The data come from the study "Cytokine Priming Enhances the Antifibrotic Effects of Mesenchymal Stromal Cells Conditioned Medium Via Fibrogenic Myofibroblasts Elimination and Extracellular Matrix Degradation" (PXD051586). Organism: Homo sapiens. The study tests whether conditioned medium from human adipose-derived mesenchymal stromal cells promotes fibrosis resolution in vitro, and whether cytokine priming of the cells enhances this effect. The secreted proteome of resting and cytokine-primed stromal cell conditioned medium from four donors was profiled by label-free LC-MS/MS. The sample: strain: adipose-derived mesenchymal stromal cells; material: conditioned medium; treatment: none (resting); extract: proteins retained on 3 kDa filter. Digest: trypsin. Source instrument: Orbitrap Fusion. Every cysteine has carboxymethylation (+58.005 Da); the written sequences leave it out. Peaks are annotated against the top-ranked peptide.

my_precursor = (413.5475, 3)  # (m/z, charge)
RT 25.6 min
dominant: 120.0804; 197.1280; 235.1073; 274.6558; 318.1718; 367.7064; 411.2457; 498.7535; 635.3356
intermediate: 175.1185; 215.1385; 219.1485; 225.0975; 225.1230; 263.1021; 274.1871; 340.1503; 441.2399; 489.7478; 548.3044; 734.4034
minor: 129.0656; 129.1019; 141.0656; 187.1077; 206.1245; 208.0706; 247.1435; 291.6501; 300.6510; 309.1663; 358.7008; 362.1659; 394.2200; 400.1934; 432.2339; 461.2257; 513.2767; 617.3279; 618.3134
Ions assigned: [(175.1185, "y1"), (274.1871, "y2"), (411.2457, "y3"), (206.1245, "y3++"), (548.3044, "y4"), (274.6558, "y4++"), (635.3356, "y5"), (318.1718, "y5++"), (734.4034, "y6"), (367.7064, "y6++"), (441.2399, "y7++"), (498.7535, "y8++"), (394.2200, "y3-NH3"), (617.3279, "y5-H2O"), (618.3134, "y5-NH3"), (309.1663, "y5-H2O++"), (358.7008, "y6-H2O++"), (432.2339, "y7-H2O++"), (489.7478, "y8-H2O++"), (225.1230, "b2-H2O"), (340.1503, "b3-H2O"), (215.1385, "a2"), (187.1077, "internal-VS"), (219.1485, "internal-FV-CO"), (225.0975, "internal-SH"), (235.1073, "internal-DF-CO"), (247.1435, "internal-FV"), (263.1021, "internal-DF"), (461.2257, "internal-VSHH"), (120.0804, "Imm-F")]
Suggested sequence: ELDFVSHHVR
Conf.: firm, 99%
Calculated monoisotopic mass: 1237.6204 Da | Intensity explained: 85% | Residues the ladder does not order: E1-L2